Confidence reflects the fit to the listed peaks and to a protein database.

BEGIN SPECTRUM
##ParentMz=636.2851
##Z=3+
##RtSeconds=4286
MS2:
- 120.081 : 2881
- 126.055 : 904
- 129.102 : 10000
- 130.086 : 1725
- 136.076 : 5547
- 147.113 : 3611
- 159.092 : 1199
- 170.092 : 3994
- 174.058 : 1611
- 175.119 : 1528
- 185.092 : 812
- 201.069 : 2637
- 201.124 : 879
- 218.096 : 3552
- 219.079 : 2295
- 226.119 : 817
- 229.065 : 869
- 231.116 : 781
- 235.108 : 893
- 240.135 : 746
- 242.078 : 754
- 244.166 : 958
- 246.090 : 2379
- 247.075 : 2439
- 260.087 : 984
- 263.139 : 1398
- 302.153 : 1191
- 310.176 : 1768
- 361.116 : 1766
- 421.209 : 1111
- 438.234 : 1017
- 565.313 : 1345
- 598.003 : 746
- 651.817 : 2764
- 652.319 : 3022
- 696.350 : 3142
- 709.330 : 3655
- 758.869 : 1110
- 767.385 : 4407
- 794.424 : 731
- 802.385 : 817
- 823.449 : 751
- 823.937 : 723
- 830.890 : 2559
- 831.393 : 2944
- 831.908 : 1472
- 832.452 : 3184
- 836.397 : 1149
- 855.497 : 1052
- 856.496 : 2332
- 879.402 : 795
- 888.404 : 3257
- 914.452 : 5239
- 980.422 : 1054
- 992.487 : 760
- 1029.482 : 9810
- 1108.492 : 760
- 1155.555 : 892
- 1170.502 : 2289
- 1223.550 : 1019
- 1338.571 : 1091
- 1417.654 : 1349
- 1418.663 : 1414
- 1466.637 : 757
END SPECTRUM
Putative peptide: MDGSVN[Deamidated]FYRPWDQYK
How sure: almost certain, 99%
Theoretical neutral mass: 1905.8356 Da
Error: -1.1 ppm
Explained intensity: 48%
Cleavages seen: 12 of 14
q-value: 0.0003
Assignments: immonium F = 120.081 | y1-H2O = 129.102 | y1-NH3 = 130.086 | immonium Y = 136.076 | y1 = 147.113 | immonium W = 159.092 | a2 = 219.079 | b2-H2O = 229.065 | internal DGS-H2O = 242.078 | b2 = 247.075 | internal DGS = 260.087 | y2 = 310.176 | y3-NH3 = 421.209 | y3 = 438.234 | y9(2+) = 651.817 | y9(2+) iso1 = 652.319 | y10(2+) = 709.330 | y11(2+) = 758.869 | y12(2+) = 802.385 | y13(2+) = 830.890 | y13(2+) iso1 = 831.393 | y6 = 836.397 | y14-H2O(2+) = 879.402 | y14(2+) = 888.404 | y7 = 992.487 | y8 = 1155.555 | y10 = 1417.654 | y10 iso1 = 1418.663

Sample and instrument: The origin of the sample is Dicentrarchus labrax. The study characterises the serum proteome of European sea bass by shotgun proteomics and compares serum from fish vaccinated against red-spotted grouper nervous necrosis nodavirus (RGNNV) with serum from unvaccinated fish. Experimental condition: material: blood serum. Cleavage enzyme: trypsin. MS used: Orbitrap Exploris 480.